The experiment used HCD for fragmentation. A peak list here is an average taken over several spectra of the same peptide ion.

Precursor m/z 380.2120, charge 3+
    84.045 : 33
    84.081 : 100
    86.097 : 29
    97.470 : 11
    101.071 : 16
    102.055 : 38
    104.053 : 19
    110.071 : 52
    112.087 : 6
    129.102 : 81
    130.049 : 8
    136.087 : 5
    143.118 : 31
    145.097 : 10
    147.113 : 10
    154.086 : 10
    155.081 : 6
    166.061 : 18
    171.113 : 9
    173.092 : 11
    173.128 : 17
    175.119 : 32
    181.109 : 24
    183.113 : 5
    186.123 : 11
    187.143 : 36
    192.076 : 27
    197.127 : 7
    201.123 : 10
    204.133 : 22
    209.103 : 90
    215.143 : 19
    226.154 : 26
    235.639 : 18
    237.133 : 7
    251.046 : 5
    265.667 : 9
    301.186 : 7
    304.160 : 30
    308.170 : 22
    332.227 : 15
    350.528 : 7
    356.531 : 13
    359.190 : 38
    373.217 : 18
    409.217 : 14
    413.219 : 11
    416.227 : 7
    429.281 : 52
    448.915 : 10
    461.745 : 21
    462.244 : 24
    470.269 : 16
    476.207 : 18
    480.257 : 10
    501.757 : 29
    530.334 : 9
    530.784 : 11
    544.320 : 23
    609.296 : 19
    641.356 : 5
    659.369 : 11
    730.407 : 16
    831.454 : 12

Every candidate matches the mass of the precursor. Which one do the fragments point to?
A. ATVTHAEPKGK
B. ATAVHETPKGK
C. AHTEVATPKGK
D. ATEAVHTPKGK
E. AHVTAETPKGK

Choose E, AHVTAETPKGK. How many b and y ions match? 7 for A, 11 for B, 10 for C, 9 for D and 15 for E.

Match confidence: almost certain
Fragment ions:
| m/z | ion |
|---|---|
| 84.045 | immonium E-H2O |
| 84.081 | immonium K-NH3 |
| 102.055 | immonium E |
| 110.071 | immonium H |
| 129.102 | y1-H2O |
| 147.113 | y1 |
| 181.109 | a2 |
| 186.123 | y2-H2O |
| 204.133 | y2 |
| 209.103 | b2 |
| 215.143 | y4++ |
| 265.667 | y5++ |
| 308.170 | b3 |
| 332.227 | y3 |
| 356.531 | y10+++ |
| 409.217 | b4 |
| 416.227 | y8++ |
| 429.281 | y4 |
| 462.244 | b5-H2O |
| 480.257 | b5 |
| 609.296 | b6 |
| 641.356 | y6-H2O |
| 659.369 | y6 |
| 730.407 | y7 |
| 831.454 | y8 |